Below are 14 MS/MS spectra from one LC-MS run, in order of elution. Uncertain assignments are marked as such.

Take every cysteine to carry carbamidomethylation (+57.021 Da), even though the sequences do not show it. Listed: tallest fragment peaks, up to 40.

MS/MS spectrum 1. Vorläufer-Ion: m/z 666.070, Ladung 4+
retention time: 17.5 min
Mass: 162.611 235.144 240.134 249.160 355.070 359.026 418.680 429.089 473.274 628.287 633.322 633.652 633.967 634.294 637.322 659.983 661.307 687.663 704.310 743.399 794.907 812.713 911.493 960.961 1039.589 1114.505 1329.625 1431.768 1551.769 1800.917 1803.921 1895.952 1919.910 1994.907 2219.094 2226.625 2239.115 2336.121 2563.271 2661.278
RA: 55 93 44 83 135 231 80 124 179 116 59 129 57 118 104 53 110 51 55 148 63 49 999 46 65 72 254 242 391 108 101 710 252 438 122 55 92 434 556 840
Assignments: 473.274 is y5; 743.399 is y8 +AAQ; 911.493 is y10 +PA; 1039.589 is y11 +K; 1431.768 is y15; 1919.910 is y19; 2336.121 is y23-H3PO4; 240.134 is PAA internal
Peptide call: KVYIAS[+79.9663]PHSS[+79.9663]PAHSKPAAAQPTGAK
P(correct): 0.50
Lower-ranked matches: KVYIAS[+79.9663]PHS[+79.9663]SPAHSKPAAAQPTGAK [0.10]; KVYIASPHS[+79.9663]S[+79.9663]PAHSKPAAAQPTGAK [0.10]; KVY[+79.9663]IASPHSS[+79.9663]PAHSKPAAAQPTGAK [0.05]
These differ only in where the modification sits.
Observed mass: 2660.251 Da

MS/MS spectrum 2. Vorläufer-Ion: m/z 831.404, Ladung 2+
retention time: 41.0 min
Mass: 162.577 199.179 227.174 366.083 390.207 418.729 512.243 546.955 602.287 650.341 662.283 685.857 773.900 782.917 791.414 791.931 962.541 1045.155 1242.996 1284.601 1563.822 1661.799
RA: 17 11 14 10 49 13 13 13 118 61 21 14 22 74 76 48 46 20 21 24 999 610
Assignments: 390.207 is y3 +NTR; 602.287 is y5 +PD; 227.174 is b2 +IL; 962.541 is b9-H3PO4; 199.179 is a2; 1661.799 is prec
Peptide call: ILIPERGNS[+79.9663]PDNTR
P(correct): 0.60
Observed mass: 1660.793 Da

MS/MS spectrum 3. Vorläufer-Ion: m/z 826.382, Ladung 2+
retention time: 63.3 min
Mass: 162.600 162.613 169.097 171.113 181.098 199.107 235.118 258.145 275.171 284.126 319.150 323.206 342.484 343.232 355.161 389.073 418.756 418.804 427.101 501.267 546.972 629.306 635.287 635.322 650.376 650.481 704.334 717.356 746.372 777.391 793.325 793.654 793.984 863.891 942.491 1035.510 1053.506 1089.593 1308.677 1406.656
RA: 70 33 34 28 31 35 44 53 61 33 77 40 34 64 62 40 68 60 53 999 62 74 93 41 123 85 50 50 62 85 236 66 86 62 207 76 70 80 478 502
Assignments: 275.171 is y2 +QK; 501.267 is y4 +PE; 942.491 is y9; 1406.656 is y13; 258.145 is y2-NH3; 1308.677 is y13-H3PO4; 1053.506 is b12-H3PO4; 777.391 is prec-H3PO4++; 171.113 is AV internal; 181.098 is TP-H2O internal; 199.107 is TP internal; 355.161 is PEQ internal
Peptide call: SGTPSLS[+79.9663]PSSAVPEQK
P(correct): 0.50
Lower-ranked matches: SGTPS[+79.9663]LSPSSAVPEQK [0.40]
These differ only in where the modification sits.
Observed mass: 1650.749 Da

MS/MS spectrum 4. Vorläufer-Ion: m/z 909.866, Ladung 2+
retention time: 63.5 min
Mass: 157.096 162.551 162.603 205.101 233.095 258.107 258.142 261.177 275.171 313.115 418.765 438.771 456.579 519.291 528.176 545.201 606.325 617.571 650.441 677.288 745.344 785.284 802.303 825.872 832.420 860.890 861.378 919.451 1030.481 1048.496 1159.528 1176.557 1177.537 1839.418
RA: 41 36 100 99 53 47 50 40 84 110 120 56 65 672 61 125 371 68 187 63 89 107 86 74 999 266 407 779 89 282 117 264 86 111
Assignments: 275.171 is y2 +QK; 519.291 is y4 +PF; 606.325 is y5 +S; 832.420 is y7 +PE; 919.451 is y8 +S; 1048.496 is y9 +E; 1176.557 is y10 +Q; 233.095 is b2 +TM; 258.142 is y2-NH3; 1030.481 is y9-H2O; 1159.528 is y10-NH3; 545.201 is b5-H3PO4; 802.303 is b7-H3PO4; 205.101 is a2; 258.107 is EQ internal
Peptide call: TMS[+79.9663]NEQESPESPFQK
P(correct): 0.95
Cleavages seen: 8 of 14
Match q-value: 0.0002
Observed mass: 1817.717 Da
Residues whose order the peaks leave open: T1-M2, S3-E5, P9-E10, P12-F13, Q14-K15

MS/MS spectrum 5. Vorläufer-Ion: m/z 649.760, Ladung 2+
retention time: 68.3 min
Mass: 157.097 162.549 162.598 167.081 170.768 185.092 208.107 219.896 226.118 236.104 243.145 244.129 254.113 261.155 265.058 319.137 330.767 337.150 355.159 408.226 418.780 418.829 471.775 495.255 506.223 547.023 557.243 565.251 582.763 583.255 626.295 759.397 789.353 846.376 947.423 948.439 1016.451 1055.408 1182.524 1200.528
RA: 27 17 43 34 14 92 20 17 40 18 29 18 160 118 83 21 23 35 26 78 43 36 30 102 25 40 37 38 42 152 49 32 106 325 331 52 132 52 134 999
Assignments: 261.155 is y2 +NK; 408.226 is y3 +F; 495.255 is y4 +S; 626.295 is y5 +M; 789.353 is y6 +Y; 846.376 is y7 +G; 947.423 is y8 +T; 265.058 is b2 +S[+79.9663]P; 243.145 is y2-H2O; 244.129 is y2-NH3; 1016.451 is y9-H2O; 167.081 is b2-H3PO4; 254.113 is b3-H3PO4; 355.159 is b4-H3PO4; 157.097 is PS-CO internal; 185.092 is PS internal; 506.223 is PSTGY internal
Peptide call: S[+79.9663]PSTGYMSFNK
P(correct): 0.55
Lower-ranked matches: SPS[+79.9663]TGYMSFNK [0.45]
These differ only in where the modification sits.
Observed mass: 1297.505 Da

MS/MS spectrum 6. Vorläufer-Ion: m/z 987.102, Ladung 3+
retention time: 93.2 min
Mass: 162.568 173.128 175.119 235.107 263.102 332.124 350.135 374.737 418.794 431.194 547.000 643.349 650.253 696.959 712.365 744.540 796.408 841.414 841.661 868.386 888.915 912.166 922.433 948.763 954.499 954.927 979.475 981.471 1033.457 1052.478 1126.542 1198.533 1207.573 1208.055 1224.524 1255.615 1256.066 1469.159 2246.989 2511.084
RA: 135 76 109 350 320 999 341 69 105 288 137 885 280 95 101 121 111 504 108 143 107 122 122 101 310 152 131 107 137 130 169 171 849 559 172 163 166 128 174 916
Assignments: 175.119 is y1 +R; 643.349 is y6; 1052.478 is y9 +LES[+79.9663]; 1224.524 is y11 +GD; 2511.084 is y23; 1256.066 is y23++; 948.763 is y26+++ +FSV; 263.102 is b2 +DF; 350.135 is b3 +S; 796.408 is b7; 868.386 is b16++; 712.365 is y7-H3PO4; 841.414 is y8-H3PO4; 954.499 is y9-H3PO4; 1126.542 is y11-H3PO4; 1033.457 is y20-H3PO4++; 1198.533 is y22-H2O++; 332.124 is b3-H2O; 431.194 is b4-H2O; 235.107 is a2
Peptide call: DFSVPLHPMHETSEGAGDLES[+79.9663]PGNTVR
P(correct): 0.90
Cleavages seen: 9 of 26
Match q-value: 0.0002
Observed mass: 2958.284 Da
Residues whose order the peaks leave open: P5-H7, P8-A16, G17-D18, L19-S21, P22-V26

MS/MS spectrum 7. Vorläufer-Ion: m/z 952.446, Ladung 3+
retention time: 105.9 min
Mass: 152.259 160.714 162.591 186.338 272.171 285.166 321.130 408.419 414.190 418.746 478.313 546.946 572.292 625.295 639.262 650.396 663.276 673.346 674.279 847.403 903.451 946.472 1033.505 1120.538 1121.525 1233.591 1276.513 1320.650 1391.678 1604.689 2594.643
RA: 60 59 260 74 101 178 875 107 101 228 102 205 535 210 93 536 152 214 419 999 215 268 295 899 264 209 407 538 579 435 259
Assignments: 572.292 is y4; 673.346 is y5 +T; 847.403 is y7 +SS; 946.472 is y8 +V; 1033.505 is y9 +S; 1120.538 is y10 +S; 1320.650 is y12 +SL; 1391.678 is y13 +A; 285.166 is b2 +RQ; 1276.513 is b11-H2O; 674.279 is b12-H2O++; 1604.689 is b15-H2O
Peptide call: RQPES[+79.9663]LDSVDSAVASLSSVSSTPHYR
P(correct): 0.55
Lower-ranked matches: RQPESLDS[+79.9663]VDSAVASLSSVSSTPHYR [0.30]; RQPESLDSVDS[+79.9663]AVASLSSVSSTPHYR [0.05]
These differ only in where the modification sits.
Observed mass: 2854.316 Da

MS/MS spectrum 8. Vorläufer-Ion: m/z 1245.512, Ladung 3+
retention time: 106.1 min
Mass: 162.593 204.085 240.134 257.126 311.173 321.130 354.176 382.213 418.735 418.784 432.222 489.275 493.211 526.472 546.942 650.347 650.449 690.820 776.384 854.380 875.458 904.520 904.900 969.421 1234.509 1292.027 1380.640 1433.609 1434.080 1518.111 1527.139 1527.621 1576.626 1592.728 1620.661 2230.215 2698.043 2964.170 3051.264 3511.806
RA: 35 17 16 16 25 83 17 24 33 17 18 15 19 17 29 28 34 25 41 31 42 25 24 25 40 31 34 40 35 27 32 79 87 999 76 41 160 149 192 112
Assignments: 432.222 is y3 +EQR; 776.384 is y6 +SEK; 875.458 is y7 +V; 1380.640 is y11; 690.820 is y11++; 1592.728 is y13 +PD; 854.380 is y14++ +D; 904.900 is y15++ +T; 969.421 is y16++ +E; 1234.509 is y21++; 1292.027 is y22++ +D; 2698.043 is y23 +D; 1433.609 is y25-H2O++; 1434.080 is y25-NH3++; 1527.139 is y27-NH3++; 257.126 is AGQ internal
Peptide call: AAAGQS[+79.9663]VSVSVDDGGDDWETDPDFENDVSEKEQR
P(correct): 0.40
Lower-ranked matches: AAAGQSVS[+79.9663]VSVDDGGDDWETDPDFENDVSEKEQR [0.30]; AAAGQSVSVS[+79.9663]VDDGGDDWETDPDFENDVSEKEQR [0.15]
These differ only in where the modification sits.
Observed mass: 3733.514 Da

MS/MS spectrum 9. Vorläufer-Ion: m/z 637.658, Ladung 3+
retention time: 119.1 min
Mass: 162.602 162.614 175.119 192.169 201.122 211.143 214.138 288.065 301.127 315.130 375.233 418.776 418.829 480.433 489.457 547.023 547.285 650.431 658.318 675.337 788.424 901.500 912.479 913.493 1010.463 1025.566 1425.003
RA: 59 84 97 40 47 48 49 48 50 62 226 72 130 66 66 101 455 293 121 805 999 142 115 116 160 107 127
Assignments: 175.119 is y1 +R; 375.233 is y3 +SL; 547.285 is y5 +GD; 675.337 is y6 +Q; 788.424 is y7 +L; 901.500 is y8 +I; 1010.463 is b9; 658.318 is y6-NH3; 912.479 is b9-H3PO4; 1025.566 is b10-H3PO4; 201.122 is SL internal; 315.130 is ADQ internal
Peptide call: S[+79.9663]KSLSLADQILQGDSLR
P(correct): 0.75
Lower-ranked matches: SKSLS[+79.9663]LADQILQGDSLR [0.10]; SKS[+79.9663]LSLADQILQGDSLR [0.05]
These differ only in where the modification sits.
Observed mass: 1909.952 Da

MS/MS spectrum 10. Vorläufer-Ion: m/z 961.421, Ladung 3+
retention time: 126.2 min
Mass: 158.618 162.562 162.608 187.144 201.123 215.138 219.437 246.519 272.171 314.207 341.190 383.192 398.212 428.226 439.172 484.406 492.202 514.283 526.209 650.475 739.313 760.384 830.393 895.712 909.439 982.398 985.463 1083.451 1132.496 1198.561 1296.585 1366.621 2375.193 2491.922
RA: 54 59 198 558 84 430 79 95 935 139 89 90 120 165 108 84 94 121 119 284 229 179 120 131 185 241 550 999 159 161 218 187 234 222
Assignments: 272.171 is y2 +PR; 439.172 is y3 +S[+79.9663]; 526.209 is y4 +S; 739.313 is y6 +NV; 982.398 is y8 +NE; 1083.451 is y9 +T; 215.138 is b2 +TI; 314.207 is b3 +V; 514.283 is b5 +EA; 909.439 is b8 +TYM; 341.190 is y3-H3PO4; 428.226 is y4-H3PO4; 985.463 is y9-H3PO4; 1198.561 is y11-H3PO4; 760.384 is b7-H2O; 187.144 is a2; 201.123 is VT internal
Peptide call: TIVEATYMYDNVADNVTNENVSS[+79.9663]PR
P(correct): 0.90
Cleavages seen: 10 of 24
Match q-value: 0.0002
Observed mass: 2881.241 Da
Residues whose order the peaks leave open: T1-I2, E4-A5, T6-M8, Y9-V16, N18-E19, N20-V21, P24-R25

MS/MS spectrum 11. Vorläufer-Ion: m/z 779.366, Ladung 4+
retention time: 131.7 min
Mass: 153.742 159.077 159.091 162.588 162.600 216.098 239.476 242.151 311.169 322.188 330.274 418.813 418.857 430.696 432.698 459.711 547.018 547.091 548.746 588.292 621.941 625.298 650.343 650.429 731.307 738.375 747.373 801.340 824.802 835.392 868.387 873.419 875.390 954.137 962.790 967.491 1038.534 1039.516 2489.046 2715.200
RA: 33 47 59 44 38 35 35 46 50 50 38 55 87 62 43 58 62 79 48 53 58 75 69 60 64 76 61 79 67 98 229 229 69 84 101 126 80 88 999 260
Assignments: 322.188 is y2 +FR; 625.298 is y5 +SSE; 738.375 is y6 +I; 967.491 is y8 +TQ; 1038.534 is y9 +A; 588.292 is y10++ +H; 2489.046 is y22; 2715.200 is y24 +LL; 159.077 is b2 +AS; 216.098 is SAG internal; 242.151 is QI internal
Peptide call: ASAGLLLS[+79.9663]GPGRSMDMDISHATQISSEFR
P(correct): 0.35
Lower-ranked matches: ASAGLLLSGPGRS[+79.9663]MDMDISHATQISSEFR [0.30]; ASAGLLLSGPGRSMDMDIS[+79.9663]HATQISSEFR [0.20]
These differ only in where the modification sits.
Observed mass: 3113.435 Da

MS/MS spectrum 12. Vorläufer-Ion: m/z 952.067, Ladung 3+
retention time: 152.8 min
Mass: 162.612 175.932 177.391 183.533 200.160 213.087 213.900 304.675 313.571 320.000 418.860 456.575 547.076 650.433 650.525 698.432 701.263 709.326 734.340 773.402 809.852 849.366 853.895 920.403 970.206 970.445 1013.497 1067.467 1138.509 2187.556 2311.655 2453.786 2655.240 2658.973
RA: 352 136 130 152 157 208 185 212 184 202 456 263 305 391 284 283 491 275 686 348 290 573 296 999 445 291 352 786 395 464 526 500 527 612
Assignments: 734.340 is y6; 849.366 is y7 +D; 920.403 is y8 +A; 1067.467 is y9 +F; 1138.509 is y10 +A; 701.263 is b11++; 809.852 is b14-H3PO4++
Peptide call: KGHYEFPS[+79.9663]MEDIMAAFADSSEQQR
P(correct): 0.85
Lower-ranked matches: KGHY[+79.9663]EFPSMEDIMAAFADSSEQQR [0.05]
These differ only in where the modification sits.
Cleavages seen: 6 of 23
Observed mass: 2853.179 Da
Residues whose order the peaks leave open: K1-D11, I12-A14, S19-R24

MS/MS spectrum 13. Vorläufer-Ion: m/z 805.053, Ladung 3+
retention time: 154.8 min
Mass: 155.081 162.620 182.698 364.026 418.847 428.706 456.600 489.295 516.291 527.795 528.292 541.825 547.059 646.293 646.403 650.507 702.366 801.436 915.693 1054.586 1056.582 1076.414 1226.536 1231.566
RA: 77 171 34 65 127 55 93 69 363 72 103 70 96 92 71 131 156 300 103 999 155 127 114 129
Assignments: 516.291 is y4; 702.366 is y5 +W; 801.436 is y6 +V; 1054.586 is y9 +PGV; 527.795 is y9++; 1076.414 is b10; 155.081 is a2
Peptide call: [-17.0265]-QAS[+79.9663]GGNVDRQPSVPGVVWPPFR
P(correct): 0.50
Lower-ranked matches: [-17.0265]-QASGGNVDRQPS[+79.9663]VPGVVWPPFR [0.10]
These differ only in where the modification sits.
Observed mass: 2412.137 Da

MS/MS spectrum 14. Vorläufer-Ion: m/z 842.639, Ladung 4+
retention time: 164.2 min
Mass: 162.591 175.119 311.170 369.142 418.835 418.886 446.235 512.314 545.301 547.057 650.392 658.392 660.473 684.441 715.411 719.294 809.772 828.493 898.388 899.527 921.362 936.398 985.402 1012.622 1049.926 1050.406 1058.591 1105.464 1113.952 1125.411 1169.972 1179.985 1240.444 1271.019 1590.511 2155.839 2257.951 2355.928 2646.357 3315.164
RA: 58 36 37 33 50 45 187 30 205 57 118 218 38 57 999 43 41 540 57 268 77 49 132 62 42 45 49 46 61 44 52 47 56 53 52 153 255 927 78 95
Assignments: 175.119 is y1 +R; 446.235 is y4 +EAA; 545.301 is y5 +V; 658.392 is y6 +L; 715.411 is y7 +G; 828.493 is y8 +I; 899.527 is y9 +A; 1012.622 is y10 +L; 1125.411 is b9; 1240.444 is b10 +D; 921.362 is b16++; 985.402 is b17++ +Q; 1049.926 is b18++ +E; 2155.839 is b19 +G; 719.294 is b19+++; 1113.952 is b20++ +A; 2355.928 is b21 +E; 898.388 is b8-H3PO4; 936.398 is b17-H3PO4++; 2257.951 is b21-H3PO4; 1169.972 is b21-NH3++
Peptide call: VRLDDDS[+79.9663]DEDGMKGEVQEGAELAIGLVEAAR
P(correct): 0.99
Cleavages seen: 15 of 30
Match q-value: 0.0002
Observed mass: 3366.527 Da
Residues whose order the peaks leave open: V1-E9, G11-V16, E28-A30

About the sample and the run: Sample origin: Carassius carassius. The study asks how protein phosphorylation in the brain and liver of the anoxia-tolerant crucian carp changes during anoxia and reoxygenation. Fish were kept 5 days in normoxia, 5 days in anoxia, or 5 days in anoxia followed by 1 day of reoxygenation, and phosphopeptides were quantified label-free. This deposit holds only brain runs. Experimental condition: material: brain; extract: phosphopeptides (TiO2 enrichment). Proteolysis was carried out with trypsin. Recorded on Q Exactive.